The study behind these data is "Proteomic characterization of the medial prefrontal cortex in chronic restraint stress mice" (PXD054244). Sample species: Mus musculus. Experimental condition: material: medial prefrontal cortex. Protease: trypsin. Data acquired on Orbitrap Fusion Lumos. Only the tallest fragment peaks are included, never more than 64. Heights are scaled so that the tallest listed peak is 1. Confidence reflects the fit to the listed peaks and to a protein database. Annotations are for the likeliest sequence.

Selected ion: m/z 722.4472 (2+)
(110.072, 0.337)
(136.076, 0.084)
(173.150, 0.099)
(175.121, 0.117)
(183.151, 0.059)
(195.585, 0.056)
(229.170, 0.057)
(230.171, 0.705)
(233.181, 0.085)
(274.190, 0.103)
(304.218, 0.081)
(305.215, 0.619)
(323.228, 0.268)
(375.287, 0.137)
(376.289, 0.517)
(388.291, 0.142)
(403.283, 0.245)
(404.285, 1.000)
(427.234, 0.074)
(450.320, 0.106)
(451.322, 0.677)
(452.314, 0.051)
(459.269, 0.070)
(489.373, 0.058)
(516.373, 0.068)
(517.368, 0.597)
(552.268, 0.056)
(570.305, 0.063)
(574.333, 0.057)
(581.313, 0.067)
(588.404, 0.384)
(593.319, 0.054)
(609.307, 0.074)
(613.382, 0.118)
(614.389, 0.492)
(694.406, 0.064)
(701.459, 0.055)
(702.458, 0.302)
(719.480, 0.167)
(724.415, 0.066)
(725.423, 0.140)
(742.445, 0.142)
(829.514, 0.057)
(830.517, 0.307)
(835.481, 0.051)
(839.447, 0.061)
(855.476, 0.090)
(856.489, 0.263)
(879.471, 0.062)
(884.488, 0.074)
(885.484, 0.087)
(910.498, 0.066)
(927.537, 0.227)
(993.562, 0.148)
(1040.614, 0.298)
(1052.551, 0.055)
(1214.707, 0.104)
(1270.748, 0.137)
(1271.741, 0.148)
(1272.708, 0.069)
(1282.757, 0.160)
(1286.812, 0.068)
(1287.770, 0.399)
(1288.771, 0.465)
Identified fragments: {"b1": 404.285, "y1": 451.322, "whole tag": 305.215, "b2": 517.368, "a1": 376.289, "y2": 614.389, "b3": 588.404, "b5": 830.517, "b4": 702.458, "y6": 1040.614, "y4": 856.489, "y5": 927.537, "b6": 993.562, "y3": 742.445, "y3-17": 725.423, "imm(Y)": 136.076, "int LANQ": 427.234, "y5-17": 910.498, "y4-17": 839.447, "a2": 489.373}
First choice: [TMTpro]-VLANQYK[TMTpro] (very high, 99%)
Chemical formula: C54[13C]14H112N12[15N]4O17; Mass error: +3.9 ppm; Cleavages seen: 6 of 6; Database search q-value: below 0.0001; Protein: Adenylosuccinate synthetase isozyme 2 (Adss2, P46664); Position in protein: 197-203; Protein's organism: Mus musculus